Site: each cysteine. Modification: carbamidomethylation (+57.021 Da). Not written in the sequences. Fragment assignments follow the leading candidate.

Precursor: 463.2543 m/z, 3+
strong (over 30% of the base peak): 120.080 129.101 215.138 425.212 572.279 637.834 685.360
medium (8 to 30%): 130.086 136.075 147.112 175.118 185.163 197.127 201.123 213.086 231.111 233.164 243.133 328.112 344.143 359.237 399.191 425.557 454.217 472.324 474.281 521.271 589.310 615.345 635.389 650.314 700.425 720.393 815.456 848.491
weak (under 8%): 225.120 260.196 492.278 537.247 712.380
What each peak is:
y_1 +K: 147.112
y_2 +L: 260.196
y_4 +TM: 492.278
y_6 +DL: 720.393
y_7 +K: 848.491
y_8^2 +V: 474.281
y_10^2 +DD: 589.310
y_11^2 +P: 637.834
y_11^3: 425.557
y_1-18: 129.101
y_1-17: 130.086
Leading candidate: IPDDVKDLTMLK
Assignment confidence: 99%
Modified residues: none
Chemical formula: C61H106N14O20S
Monoisotopic mass: 1386.7429 Da
Intensity explained: 22%
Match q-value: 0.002
Species: Caenorhabditis elegans
Measured neutral mass: 1386.741 Da

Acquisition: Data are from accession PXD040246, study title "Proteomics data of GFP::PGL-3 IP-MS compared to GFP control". The material is from Caenorhabditis elegans. Recorded for this sample: material: embryos; treatment: heat stress (26 °C); extract: GFP-Trap immunoprecipitation. Enzymatic digestion was performed using trypsin. The peptide ions were fragmented by HCD; the mass spectrometer was Orbitrap Exploris 480.